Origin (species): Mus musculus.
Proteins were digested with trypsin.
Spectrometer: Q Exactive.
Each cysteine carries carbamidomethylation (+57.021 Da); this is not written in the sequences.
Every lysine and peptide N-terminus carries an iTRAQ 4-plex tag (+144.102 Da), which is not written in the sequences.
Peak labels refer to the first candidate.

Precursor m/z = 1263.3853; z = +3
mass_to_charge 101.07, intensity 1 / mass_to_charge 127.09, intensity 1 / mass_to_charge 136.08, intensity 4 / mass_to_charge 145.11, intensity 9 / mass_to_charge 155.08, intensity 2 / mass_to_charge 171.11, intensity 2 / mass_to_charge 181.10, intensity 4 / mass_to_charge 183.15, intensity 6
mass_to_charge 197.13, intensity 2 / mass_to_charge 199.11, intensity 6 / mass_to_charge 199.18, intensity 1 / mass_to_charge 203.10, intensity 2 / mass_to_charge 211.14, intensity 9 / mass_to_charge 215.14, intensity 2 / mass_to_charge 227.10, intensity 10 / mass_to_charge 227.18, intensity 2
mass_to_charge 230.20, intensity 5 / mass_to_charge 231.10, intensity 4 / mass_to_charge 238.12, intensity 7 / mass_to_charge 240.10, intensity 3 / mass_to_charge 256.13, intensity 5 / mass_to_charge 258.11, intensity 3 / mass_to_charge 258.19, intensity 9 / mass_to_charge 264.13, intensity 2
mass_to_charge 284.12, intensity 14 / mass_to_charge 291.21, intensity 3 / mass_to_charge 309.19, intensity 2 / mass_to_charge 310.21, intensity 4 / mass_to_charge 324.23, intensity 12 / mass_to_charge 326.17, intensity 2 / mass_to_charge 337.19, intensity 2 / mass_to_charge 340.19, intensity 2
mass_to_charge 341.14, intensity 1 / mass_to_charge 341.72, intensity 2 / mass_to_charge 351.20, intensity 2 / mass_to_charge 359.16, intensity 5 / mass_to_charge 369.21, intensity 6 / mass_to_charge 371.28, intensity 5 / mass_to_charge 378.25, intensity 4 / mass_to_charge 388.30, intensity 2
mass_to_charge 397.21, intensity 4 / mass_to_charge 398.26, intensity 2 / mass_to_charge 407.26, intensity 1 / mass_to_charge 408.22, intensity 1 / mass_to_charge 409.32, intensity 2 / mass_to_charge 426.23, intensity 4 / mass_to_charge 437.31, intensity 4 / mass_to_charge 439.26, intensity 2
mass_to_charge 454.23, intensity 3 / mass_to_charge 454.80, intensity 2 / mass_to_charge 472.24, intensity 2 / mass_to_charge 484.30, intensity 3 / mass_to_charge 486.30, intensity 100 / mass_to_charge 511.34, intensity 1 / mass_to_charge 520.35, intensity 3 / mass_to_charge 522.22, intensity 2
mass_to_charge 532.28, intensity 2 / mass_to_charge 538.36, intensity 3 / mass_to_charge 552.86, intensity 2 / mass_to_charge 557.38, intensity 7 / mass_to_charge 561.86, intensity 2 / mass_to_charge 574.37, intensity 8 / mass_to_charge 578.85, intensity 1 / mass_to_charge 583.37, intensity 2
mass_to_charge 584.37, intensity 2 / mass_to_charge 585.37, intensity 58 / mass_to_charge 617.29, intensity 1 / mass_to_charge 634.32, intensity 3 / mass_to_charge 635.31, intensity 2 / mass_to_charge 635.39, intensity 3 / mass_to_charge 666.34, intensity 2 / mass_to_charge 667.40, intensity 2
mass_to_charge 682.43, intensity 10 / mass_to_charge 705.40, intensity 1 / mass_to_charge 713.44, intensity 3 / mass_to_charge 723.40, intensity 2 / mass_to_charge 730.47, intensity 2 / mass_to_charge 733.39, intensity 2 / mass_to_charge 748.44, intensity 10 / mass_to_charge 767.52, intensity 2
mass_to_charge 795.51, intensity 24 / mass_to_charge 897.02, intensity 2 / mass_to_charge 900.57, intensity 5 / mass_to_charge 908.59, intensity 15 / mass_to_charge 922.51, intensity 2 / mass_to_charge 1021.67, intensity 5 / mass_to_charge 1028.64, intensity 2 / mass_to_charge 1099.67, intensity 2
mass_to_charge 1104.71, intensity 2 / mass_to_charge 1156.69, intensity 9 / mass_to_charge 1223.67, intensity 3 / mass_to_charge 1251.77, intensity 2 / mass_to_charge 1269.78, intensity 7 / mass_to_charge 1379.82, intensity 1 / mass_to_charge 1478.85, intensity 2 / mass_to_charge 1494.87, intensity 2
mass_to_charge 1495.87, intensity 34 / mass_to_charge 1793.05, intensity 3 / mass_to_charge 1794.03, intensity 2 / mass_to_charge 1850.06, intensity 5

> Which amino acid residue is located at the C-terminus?
Residue: lysine (K).

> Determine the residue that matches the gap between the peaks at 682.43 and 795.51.
Observed 113.08, residue mass 113.08, matched to leucine or isoleucine (L/I).

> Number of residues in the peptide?
The peptide has 33 residues.

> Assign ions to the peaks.
291.21  y1
378.25  y2
574.37  y4
730.47  y5
900.57  y7
1028.64  y8
1099.67  y9
1156.69  y10
578.85  y10²⁺
1269.78  y11
635.39  y11²⁺
1495.87  y13
748.44  y13²⁺
1793.05  y16
897.02  y16²⁺
1850.06  y17
258.19  b1
371.28  b2
486.30  b3
585.37  b4
682.43  b5
795.51  b6
908.59  b7
1021.67  b8
1251.77  b10
1379.82  b11
713.44  y5-NH3
1478.85  y13-NH3
1104.71  b9-H2O
230.20  a1
557.38  a4
767.52  a6
127.09  GP-CO internal
155.08  GP internal
171.11  GL internal
181.10  PT-H2O internal
183.15  PI-CO internal
197.13  VP internal
199.11  PT internal
199.18  IL-CO internal
203.10  TE-CO internal
211.14  PI internal
215.14  LT internal
227.10  PE internal
227.18  IL internal
231.10  TE internal
238.12  GPT-H2O internal
240.10  EQ-H2O internal
256.13  GPT internal
258.11  EQ internal
284.12  PEG internal
310.21  VPI internal
324.23  PIL internal
326.17  VPE internal
340.19  PEL internal
341.14  TEQ-H2O internal
359.16  TEQ internal
369.21  LGPT internal
397.21  PEGL internal
437.31  PILL internal
439.26  VPEL internal
454.23  PEGLG internal
472.24  LTEQ internal
522.22  TEQY internal
538.36  PILLT internal
667.40  PILLTE internal
101.07  imm. Q
136.08  imm. Y
145.11  cleaved tag

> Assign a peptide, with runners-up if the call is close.
LLDVPILLTEQYPEGLGPTVPELGAQGIRPVSK
Chance of being right: 0.99

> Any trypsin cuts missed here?
None were missed.

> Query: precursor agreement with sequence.
The m/z should be 1263.3866 in theory, so the error is -1.0 ppm.

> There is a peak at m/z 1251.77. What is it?
The ion at m/z 1251.77 is b10, corresponding to the first 10 residues (LLDVPILLTE), charge 1+.